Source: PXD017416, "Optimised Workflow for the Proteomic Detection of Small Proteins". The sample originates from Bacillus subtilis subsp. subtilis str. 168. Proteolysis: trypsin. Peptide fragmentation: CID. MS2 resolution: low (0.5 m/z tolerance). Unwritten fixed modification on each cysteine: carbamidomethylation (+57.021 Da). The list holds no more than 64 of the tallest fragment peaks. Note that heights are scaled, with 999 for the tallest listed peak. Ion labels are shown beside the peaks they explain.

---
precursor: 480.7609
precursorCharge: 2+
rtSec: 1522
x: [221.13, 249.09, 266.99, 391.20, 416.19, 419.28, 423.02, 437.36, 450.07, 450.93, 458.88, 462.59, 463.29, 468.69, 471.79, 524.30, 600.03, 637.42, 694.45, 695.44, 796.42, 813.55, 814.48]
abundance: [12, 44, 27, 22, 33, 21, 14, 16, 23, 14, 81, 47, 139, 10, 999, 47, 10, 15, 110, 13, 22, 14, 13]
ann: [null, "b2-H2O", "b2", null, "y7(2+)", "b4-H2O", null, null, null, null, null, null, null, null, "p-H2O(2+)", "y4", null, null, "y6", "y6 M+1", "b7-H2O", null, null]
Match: EHGITYIK
Confidence in the match: 0.99
Modified residues: none
Elemental formula: C44H69N11O13
Share of listed intensity explained: 75%
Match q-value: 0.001
Protein's organism: Bacillus subtilis
Measured neutral mass: 959.507 Da
Order taken from the database: G3-I4, T5-K8